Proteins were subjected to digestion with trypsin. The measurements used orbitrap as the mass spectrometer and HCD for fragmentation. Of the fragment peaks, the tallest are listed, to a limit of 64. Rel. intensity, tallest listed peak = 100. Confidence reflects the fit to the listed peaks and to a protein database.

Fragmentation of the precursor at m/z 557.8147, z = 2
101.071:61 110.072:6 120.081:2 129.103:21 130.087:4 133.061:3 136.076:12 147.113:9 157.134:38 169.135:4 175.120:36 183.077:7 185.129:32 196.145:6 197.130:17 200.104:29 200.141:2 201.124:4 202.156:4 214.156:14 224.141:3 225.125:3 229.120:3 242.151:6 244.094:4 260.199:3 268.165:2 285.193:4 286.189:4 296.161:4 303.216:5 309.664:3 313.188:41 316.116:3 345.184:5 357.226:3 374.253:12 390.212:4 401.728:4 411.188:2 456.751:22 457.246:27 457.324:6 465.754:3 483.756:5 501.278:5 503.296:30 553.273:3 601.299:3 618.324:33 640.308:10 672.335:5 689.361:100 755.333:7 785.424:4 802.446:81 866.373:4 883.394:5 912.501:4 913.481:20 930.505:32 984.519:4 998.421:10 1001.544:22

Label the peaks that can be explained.
175.120 (y1 +R), 303.216 (y2 +K), 374.253 (y3 +A), 503.296 (y4 +E), 618.324 (y5 +D), 309.664 (y5^2), 689.361 (y6 +A), 345.184 (y6^2), 802.446 (y7 +L), 401.728 (y7^2), 930.505 (y8 +Q), 465.754 (y8^2), 1001.544 (y9 +A), 501.278 (y9^2), 185.129 (b2 +LA), 313.188 (b3 +Q), 286.189 (y2-NH3), 357.226 (y3-NH3), 601.299 (y5-NH3), 672.335 (y6-NH3), 785.424 (y7-NH3), 912.501 (y8-H2O), 913.481 (y8-NH3), 456.751 (y8-H2O^2), 457.246 (y8-NH3^2), 984.519 (y9-NH3), 296.161 (b3-NH3), 157.134 (a2), 285.193 (a3), 200.104 (AQ internal), 200.141 (AK internal), 214.156 (QL-CO internal), 242.151 (QL internal), 316.116 (ADE internal), 101.071 (immonium Q)

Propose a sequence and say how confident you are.
1. LAQLADEAKR: firm

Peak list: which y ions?
y1, y2, y3, y4, y5, y6, y7, y8 and y9.